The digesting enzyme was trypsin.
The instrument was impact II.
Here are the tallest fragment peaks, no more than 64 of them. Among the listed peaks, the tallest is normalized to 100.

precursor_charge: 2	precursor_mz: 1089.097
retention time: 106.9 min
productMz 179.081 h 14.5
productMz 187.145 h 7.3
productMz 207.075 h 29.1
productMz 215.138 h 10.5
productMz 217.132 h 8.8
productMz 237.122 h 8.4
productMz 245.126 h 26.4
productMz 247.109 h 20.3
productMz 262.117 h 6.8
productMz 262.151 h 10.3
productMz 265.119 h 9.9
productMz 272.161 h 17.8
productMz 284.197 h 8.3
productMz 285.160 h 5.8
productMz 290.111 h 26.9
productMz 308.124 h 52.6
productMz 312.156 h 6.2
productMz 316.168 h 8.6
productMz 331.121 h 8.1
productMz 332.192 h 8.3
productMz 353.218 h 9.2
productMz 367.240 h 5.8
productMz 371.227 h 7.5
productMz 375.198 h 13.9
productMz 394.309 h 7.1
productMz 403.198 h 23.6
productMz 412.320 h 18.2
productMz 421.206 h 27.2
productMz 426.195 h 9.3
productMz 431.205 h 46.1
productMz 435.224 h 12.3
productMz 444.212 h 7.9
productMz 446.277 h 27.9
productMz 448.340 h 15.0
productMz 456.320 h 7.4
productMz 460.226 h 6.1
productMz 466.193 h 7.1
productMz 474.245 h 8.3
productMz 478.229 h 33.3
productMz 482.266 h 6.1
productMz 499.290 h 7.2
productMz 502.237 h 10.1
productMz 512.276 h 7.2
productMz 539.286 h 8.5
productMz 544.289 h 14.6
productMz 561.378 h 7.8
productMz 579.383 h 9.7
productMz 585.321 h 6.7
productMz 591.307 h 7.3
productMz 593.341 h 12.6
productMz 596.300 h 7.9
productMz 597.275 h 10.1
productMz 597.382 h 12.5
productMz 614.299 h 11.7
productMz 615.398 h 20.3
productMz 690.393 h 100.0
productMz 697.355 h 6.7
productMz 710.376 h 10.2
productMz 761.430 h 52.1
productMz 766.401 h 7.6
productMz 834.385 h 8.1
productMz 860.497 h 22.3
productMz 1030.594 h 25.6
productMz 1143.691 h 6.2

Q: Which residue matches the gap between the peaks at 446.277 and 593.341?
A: Here the gap is 147.064, a match for phenylalanine (F) with its residue mass of 147.068.

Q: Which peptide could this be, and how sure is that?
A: (+43.01)-YTIGLNESLLGIVAPFWLK
Confidence in the match: very likely
Not ruled out: none in contention

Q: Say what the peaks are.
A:
690.393,y5
308.124,b2
761.430,y6
431.205,int(PFW)
478.229,b4
207.075,b1
446.277,y3
421.206,b3
290.111,b2-H2O
245.126,int(PF)
1030.594,y9
403.198,b3-H2O
860.497,y7
272.161,int(TIG)
544.289,int(PFWL)
179.081,a1
593.341,y4
215.138,int(TI)
217.132,int(PF-CO)
284.197,int(IGL)
331.121,int(NES)
834.385,b7
371.227,int(SLLG)
187.145,int(TI-CO)
591.307,b5
1143.691,y10
460.226,b4-H2O

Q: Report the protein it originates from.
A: Enoyl-CoA delta isomerase 1, mitochondrial (Eci1, P23965), residues 159 to 177 (shared; other genes: 1).

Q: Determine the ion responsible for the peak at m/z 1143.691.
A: m/z: 1143.691 | Ion: y10 | Description: the last 10 residues (LGIVAPFWLK), charge 1+